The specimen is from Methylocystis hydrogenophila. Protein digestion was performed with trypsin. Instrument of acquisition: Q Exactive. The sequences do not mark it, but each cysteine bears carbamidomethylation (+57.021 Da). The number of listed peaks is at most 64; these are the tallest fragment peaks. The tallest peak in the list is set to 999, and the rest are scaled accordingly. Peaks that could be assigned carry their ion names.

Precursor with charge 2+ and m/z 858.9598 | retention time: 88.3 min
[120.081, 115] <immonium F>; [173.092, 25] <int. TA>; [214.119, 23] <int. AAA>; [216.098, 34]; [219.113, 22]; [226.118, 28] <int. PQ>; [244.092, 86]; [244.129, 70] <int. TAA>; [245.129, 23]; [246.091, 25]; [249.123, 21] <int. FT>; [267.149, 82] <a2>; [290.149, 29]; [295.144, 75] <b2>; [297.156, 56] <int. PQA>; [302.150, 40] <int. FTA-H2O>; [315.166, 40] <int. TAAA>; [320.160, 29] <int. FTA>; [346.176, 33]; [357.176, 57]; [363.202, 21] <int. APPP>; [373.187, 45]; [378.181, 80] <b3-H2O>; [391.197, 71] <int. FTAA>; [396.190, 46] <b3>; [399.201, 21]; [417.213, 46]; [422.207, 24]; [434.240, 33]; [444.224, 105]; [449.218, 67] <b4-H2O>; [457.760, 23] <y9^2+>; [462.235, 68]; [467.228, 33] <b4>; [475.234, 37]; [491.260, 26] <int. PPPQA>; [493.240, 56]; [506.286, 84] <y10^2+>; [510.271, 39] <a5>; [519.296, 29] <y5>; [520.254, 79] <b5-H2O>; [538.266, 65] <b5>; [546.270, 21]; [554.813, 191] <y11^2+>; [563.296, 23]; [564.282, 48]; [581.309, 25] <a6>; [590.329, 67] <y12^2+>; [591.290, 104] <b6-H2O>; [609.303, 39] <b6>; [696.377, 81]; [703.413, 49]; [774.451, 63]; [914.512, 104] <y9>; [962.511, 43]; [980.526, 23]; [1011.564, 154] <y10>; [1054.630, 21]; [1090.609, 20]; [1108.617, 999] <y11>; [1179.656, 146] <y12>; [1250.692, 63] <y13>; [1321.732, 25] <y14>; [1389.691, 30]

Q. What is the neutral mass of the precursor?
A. Multiplying (m/z − 1.00728) by 2 gives a neutral mass of 1715.905 Da.

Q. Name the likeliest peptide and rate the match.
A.
1. FFTAAAPPPQAVLAGMK, 99%

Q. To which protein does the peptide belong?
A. Acyl-CoA synthetase (F7D13_15280, A0ABX6ELJ3, Methylocystis rosea), residues 303 to 319 (not unique: other genes encoding it, 1).